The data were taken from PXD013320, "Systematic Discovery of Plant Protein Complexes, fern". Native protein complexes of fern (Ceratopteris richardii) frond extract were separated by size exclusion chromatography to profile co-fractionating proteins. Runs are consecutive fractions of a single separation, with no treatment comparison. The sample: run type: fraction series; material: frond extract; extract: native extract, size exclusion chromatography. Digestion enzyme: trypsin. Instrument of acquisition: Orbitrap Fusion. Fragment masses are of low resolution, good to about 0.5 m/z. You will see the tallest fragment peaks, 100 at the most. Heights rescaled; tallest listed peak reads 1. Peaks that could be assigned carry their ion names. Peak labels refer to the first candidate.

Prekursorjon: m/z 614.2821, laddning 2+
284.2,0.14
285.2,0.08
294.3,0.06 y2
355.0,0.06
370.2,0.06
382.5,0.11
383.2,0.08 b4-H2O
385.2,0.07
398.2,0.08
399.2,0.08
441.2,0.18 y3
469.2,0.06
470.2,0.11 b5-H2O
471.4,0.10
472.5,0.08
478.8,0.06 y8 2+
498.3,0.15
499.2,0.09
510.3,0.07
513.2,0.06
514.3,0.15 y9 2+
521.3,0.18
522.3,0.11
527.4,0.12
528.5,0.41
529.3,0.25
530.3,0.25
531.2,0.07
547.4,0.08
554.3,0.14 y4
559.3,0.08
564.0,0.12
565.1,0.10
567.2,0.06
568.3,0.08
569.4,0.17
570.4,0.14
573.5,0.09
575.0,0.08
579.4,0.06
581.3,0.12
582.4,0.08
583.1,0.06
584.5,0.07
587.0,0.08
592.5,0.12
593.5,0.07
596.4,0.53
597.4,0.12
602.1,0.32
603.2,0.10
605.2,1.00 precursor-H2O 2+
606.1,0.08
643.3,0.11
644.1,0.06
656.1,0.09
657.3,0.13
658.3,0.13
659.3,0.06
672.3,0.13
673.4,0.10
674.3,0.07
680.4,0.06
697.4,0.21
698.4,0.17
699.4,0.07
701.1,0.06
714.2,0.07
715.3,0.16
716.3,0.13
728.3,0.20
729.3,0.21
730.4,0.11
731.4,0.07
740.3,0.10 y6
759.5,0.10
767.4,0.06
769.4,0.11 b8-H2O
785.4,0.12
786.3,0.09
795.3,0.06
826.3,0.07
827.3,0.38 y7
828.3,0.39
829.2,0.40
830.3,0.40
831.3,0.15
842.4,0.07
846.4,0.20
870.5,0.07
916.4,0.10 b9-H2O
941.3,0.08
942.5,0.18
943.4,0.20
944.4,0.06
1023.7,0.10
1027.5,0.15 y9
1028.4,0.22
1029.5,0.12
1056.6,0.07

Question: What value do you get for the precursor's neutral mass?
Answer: First m/z − 1.00728, then × 2: 1226.550 Da.

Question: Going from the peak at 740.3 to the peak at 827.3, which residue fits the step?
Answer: gap=87.0; residue=serine (S); residue mass=87.0

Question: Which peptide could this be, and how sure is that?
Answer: {"EAAESDALM(+15.99)FK": "99%"}

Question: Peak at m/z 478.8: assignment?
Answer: m/z 478.8 = y8 2+; the last 8 residues (ESDALMFK), charge 2+.

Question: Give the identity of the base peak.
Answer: m/z 605.2 is assigned as precursor-H2O 2+, that is, the whole peptide after loss of water.

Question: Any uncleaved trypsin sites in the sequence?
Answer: No, none.